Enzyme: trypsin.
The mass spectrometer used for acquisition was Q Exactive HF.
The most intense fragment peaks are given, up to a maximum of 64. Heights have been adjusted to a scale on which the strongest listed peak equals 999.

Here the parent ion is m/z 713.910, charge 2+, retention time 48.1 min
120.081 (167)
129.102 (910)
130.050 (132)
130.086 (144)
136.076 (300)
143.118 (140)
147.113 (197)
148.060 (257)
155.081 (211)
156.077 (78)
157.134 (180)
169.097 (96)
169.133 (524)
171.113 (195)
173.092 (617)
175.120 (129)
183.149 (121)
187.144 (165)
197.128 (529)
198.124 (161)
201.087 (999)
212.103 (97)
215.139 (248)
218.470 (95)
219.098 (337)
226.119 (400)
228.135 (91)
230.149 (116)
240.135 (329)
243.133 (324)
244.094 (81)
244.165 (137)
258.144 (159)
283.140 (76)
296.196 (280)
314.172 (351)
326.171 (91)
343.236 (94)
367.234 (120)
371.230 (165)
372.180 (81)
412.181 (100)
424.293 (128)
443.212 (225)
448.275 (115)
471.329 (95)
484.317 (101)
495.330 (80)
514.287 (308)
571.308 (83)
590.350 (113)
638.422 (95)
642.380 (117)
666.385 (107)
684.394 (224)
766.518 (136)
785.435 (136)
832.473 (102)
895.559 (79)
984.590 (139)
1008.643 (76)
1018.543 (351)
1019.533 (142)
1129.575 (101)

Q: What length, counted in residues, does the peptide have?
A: 13 residues in total.

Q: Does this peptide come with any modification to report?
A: Modifications to report: none.

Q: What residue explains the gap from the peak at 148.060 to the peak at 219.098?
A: Observed 71.038, residue mass 71.037, matched to alanine (A).

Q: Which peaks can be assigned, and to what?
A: y1 (148.060); y2 (219.098); y5 (514.287); y6 (642.380); b2 (201.087); b3 (314.172); b4 (443.212); b5 (571.308); b6 (684.394); b7 (785.435); y1-H2O (130.050); b6-H2O (666.385); a2 (173.092); PVV internal (296.196); KLT internal (343.236); PVVA internal (367.234); LEK internal (371.230); KPVV internal (424.293); KLTK internal (471.329); LEKL internal (484.317)

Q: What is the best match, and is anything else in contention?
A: AELEKLTKPVVAE
ID confidence: 99%

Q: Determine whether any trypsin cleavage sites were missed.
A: missed=1; after K5.

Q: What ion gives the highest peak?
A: Peak at m/z 201.087, assigned b2: the first 2 residues (AE), charge 1+.

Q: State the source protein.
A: PH domain-containing protein (Aud_007114, A0A8E0QXM9, Aspergillus udagawae), residues 219 to 231; the same sequence is also encoded elsewhere (other genes: 3).

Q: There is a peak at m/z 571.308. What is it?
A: It is b5 at m/z 571.308: the first 5 residues (AELEK), charge 1+.